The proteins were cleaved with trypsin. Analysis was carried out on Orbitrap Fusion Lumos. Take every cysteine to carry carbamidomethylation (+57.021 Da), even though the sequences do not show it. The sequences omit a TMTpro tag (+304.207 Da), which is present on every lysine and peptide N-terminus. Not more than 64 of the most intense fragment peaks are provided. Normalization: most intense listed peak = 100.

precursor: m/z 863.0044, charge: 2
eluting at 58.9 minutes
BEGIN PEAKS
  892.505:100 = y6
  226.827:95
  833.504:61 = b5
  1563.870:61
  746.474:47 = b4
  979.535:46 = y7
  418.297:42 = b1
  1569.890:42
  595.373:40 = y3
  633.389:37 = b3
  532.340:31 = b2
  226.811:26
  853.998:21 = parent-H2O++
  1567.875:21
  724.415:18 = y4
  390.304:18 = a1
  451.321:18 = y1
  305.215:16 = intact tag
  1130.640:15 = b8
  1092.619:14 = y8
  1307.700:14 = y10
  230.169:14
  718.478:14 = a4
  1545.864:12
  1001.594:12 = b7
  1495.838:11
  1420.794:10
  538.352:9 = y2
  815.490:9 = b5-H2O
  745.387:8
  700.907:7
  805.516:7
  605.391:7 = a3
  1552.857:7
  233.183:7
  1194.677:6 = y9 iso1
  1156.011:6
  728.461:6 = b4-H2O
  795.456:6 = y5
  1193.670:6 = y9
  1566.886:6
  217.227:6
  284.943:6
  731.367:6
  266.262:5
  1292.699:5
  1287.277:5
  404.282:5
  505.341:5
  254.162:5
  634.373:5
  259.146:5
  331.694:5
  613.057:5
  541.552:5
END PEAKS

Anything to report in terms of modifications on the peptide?
None to report.

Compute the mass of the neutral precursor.
A neutral mass of 1723.994 Da follows from (m/z − 1.00728) × 2.

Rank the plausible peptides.
LNTLSPAEGSK (0.99)

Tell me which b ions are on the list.
b1, b2, b3, b4, b5, b7 and b8.

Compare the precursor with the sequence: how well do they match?
Taking 863.0055 as the calculated m/z, the error equals -1.3 ppm.

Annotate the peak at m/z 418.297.
The ion at m/z 418.297 is b1, corresponding to the first residue (L), charge 1+.